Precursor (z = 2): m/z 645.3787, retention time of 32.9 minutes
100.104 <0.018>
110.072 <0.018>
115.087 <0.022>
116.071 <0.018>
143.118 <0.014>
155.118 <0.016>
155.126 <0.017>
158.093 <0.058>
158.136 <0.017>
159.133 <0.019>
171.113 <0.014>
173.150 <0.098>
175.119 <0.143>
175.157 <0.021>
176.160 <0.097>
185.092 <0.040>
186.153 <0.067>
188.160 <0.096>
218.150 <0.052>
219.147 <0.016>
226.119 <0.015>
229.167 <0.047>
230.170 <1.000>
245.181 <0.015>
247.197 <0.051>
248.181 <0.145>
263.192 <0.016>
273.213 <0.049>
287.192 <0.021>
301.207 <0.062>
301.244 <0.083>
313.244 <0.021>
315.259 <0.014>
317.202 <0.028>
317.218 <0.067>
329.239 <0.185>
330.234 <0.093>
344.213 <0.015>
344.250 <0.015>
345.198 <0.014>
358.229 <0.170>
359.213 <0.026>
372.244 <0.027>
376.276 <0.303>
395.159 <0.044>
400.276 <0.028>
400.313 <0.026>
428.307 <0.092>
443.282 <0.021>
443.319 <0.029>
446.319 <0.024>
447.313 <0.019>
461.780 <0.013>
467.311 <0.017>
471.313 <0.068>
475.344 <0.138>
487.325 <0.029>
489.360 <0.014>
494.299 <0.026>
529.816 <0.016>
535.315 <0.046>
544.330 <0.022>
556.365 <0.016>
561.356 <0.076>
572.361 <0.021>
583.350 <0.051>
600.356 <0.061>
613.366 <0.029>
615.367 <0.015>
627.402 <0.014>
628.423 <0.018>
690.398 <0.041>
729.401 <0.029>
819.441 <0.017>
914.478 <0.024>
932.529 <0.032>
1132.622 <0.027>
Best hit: (tmt)-QLEEGQK(tmt)
Est. probability: 95%
Modified residues: a TMT 6/10/11-plex tag on the N-terminus and a TMT 6/10/11-plex tag on K7 | Elemental formula: C50[13C]8H98N12[15N]2O18 | Monoisotopic mass: 1288.7393 Da | Precursor mass error: +2.8 ppm | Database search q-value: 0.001 | From protein: Signal recognition particle SRP54 subunit M-domain domain-containing protein (EMIHUDRAFT_350646, R1BIB0) | Taxon: Emiliania huxleyi | Measured neutral mass: 1288.743 Da | Order not shown by the fragments: G5-Q6
Interpreted peaks: whole tag = 230.17; a1 = 330.23; b1 = 358.23; y1 = 376.28; a2 = 443.32; b2 = 471.31; y3-NH3 = 544.33; y3 = 561.36; a3 = 572.36; b3 = 600.36; y4 = 690.40; b4 = 729.40; y5 = 819.44; b6 = 914.48; y6 = 932.53

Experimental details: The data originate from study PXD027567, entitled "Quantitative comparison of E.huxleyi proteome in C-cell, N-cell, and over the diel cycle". The sample was prepared from Emiliania huxleyi. Enzymatic digestion was performed using trypsin. Acquisition details: instrument Q Exactive HF, fragmentation HCD.